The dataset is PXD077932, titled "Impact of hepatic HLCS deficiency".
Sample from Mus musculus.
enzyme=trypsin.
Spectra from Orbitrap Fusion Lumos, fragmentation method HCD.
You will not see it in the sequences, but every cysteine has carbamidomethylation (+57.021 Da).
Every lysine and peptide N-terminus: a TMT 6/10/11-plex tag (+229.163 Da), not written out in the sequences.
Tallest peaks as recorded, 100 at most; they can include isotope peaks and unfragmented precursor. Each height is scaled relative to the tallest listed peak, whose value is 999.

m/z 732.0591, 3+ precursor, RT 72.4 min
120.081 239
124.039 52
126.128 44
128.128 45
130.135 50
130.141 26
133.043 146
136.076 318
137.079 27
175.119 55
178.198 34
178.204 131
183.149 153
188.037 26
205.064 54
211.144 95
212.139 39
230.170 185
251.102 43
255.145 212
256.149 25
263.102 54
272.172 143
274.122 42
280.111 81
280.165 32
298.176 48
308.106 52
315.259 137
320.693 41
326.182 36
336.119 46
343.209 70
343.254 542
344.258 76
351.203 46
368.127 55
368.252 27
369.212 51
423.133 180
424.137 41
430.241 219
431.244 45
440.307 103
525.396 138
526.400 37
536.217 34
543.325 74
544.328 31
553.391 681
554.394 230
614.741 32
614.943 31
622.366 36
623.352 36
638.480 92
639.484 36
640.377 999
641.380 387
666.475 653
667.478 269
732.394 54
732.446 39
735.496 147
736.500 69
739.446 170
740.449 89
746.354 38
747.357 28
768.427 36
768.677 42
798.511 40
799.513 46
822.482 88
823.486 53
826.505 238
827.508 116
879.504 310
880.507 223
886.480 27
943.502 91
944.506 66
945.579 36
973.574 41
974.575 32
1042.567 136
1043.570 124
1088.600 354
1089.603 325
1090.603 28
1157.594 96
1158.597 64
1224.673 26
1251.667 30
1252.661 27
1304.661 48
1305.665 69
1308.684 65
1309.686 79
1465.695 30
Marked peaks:
* 175.119 = y1
* 272.172 = y2
* 343.209 = y3
* 430.241 = y4
* 543.325 = y5
* 640.377 = y6
* 320.693 = y6 2+
* 739.446 = y7
* 886.480 = y8
* 943.502 = y9
* 343.254 = b1
* 440.307 = b2
* 553.391 = b3
* 666.475 = b4
* 826.505 = b5
* 973.574 = b6
* 1088.600 = b7
* 1251.667 = b8
* 1308.684 = b9
* 255.145 = y2-NH3
* 326.182 = y3-NH3
* 622.366 = y6-H2O
* 623.352 = y6-NH3
* 822.482 = y8-CH4SO
* 879.504 = y9-CH4SO
* 1042.567 = y10-CH4SO
* 1157.594 = y11-CH4SO
* 1304.661 = y12-CH4SO
* 315.259 = a1
* 525.396 = a3
* 638.480 = a4
* 798.511 = a5
* 945.579 = a6
* 183.149 = int(PI-CO)
* 205.064 = int(GM(+15.99))
* 211.144 = int(PI)
* 263.102 = int(FD)
* 274.122 = int(IC)
* 280.111 = int(CF-CO)
* 280.165 = int(PIS-H2O)
* 298.176 = int(PIS)
* 308.106 = int(CF)
* 336.119 = int(DYG)
* 368.127 = int(YGM(+15.99))
* 369.212 = int(PISA)
* 423.133 = int(CFD)
* 536.217 = int(ICFD)
* 746.354 = int(PIICFD)
* 120.081 = imm(F)
* 133.043 = imm(C(cam))
* 136.076 = imm(Y)
* 230.170 = cleaved tag
* 126.128 = tag reporter
* 128.128 = tag reporter
* 130.135 = tag reporter
* 130.141 = tag reporter
* 137.079 = imm(Y) M+1
* 256.149 = y2-NH3 M+1
* 344.258 = b1 M+1
* 424.137 = int(CFD) M+1
* 431.244 = y4 M+1
* 526.400 = a3 M+1
* 544.328 = y5 M+1
* 554.394 = b3 M+1
* 639.484 = a4 M+1
* 641.380 = y6 M+1
* 667.478 = b4 M+1
* 740.449 = y7 M+1
* 747.357 = int(PIICFD) M+1
* 823.486 = y8-CH4SO M+1
* 827.508 = b5 M+1
* 880.507 = y9-CH4SO M+1
* 944.506 = y9 M+1
* 974.575 = b6 M+1
* 1043.570 = y10-CH4SO M+1
* 1089.603 = b7 M+1
* 1090.603 = b7 M+2
* 1158.597 = y11-CH4SO M+1
* 1252.661 = b8 M+1
* 1305.665 = y12-CH4SO M+1
* 1309.686 = b9 M+1
Matches:
* LPIICFDYGM(+15.99)VPISAPR | 0.99
PTMs: oxidation on M10 | Molecular formula: C98[13C]4H161N22[15N]O26S2 | Share of listed intensity explained: 92% | From protein: Murinoglobulin-1 (Mug1, P28665) | Position in protein: 676-692 | Species: Mus musculus | Stretches of unproven order: none